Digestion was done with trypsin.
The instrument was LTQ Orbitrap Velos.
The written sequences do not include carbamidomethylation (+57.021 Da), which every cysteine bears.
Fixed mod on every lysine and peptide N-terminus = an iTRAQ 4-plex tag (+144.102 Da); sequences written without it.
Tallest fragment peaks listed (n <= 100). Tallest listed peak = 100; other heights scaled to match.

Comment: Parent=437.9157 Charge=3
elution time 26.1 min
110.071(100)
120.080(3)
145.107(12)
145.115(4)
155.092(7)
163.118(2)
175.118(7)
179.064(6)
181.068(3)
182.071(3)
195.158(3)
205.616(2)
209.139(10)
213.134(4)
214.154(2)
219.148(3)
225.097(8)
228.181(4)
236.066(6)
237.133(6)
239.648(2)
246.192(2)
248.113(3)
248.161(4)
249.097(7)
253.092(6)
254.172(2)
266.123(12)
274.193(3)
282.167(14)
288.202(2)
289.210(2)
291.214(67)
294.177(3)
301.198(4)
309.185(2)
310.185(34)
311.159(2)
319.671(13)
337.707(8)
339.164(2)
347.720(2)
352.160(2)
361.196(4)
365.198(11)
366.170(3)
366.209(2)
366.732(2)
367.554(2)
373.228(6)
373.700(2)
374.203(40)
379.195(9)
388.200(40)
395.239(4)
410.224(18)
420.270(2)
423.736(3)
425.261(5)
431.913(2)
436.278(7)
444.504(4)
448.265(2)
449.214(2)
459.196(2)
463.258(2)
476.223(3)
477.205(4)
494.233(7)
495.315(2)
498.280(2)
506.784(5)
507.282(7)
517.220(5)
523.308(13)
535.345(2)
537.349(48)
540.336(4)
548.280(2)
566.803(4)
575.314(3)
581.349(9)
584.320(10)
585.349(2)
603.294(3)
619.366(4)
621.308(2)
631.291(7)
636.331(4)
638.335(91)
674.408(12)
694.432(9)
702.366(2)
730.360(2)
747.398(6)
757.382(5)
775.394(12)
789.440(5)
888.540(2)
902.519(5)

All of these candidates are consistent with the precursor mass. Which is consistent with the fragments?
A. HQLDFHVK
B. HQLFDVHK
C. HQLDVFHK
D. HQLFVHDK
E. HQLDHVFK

E. Matched b and y ions per candidate: 11 for A, 7 for B, 11 for C, 7 for D and 14 for E.

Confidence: confident
Labelled peaks: Imm-H at 110.071 | Imm-F at 120.080 | whole tag at 145.107 | b2^2+ at 205.616 | internal HV-CO at 209.139 | internal DH-CO at 225.097 | internal HV at 237.133 | internal DH at 253.092 | a1 at 254.172 | b1 at 282.167 | y1 at 291.214 | b4-NH3^2+ at 311.159 | b4^2+ at 319.671 | y4^2+ at 337.707 | internal DHV at 352.160 | internal LDH at 366.170 | b5-H2O^2+ at 379.195 | b5^2+ at 388.200 | b2 at 410.224 | y2-H2O at 420.270 | precursor-H2O^3+ at 431.913 | internal QLDH at 494.233 | a3 at 495.315 | y7-H2O^2+ at 506.784 | y7-NH3^2+ at 507.282 | b3 at 523.308 | y3 at 537.349 | b4-NH3 at 621.308 | b4 at 638.335 | y4 at 674.408 | a5 at 747.398 | b5-H2O at 757.382 | b5 at 775.394 | y5 at 789.440 | y6 at 902.519